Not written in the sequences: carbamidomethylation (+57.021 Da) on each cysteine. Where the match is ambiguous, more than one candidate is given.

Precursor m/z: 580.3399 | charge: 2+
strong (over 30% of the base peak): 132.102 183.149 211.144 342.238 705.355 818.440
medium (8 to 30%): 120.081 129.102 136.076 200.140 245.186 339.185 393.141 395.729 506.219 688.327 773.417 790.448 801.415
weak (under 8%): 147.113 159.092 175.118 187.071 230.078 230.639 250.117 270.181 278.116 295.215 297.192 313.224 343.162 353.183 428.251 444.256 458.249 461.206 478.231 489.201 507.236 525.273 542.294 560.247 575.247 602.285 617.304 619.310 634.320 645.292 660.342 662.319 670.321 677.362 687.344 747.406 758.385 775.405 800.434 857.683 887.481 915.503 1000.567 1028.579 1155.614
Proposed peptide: AKIDNYIPIL
Estimated confidence: near certain, 99%
Runners-up: -
Modifications: none | Molecular formula: C55H90N12O15 | Explained intensity: 76% | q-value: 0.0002
Ion assignments: y1 +L = 132.102; y2 +I = 245.186; y3 +P = 342.238; b2 +AK = 200.140; b3 +I = 313.224; b4 +D = 428.251; b5 +N = 542.294; b6 +Y = 705.355; b6^2 = 353.183; b7 +I = 818.440; b8 +P = 915.503; b8^2 = 458.249; b9 +I = 1028.579; b3-18 = 295.215; b5-17 = 525.273; b6-18 = 687.344; b6-17 = 688.327; b7-18 = 800.434; b7-17 = 801.415; a6 = 677.362; a7 = 790.448; int. IP-28 = 183.149; int. IP = 211.144; int. DN = 230.078; int. NY-28 = 250.117; int. NY = 278.116; int. IDN = 343.162; int. DNY = 393.141; Imm-Y = 136.076

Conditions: Proteins were subjected to digestion with trypsin. Data acquired on Q Exactive HF.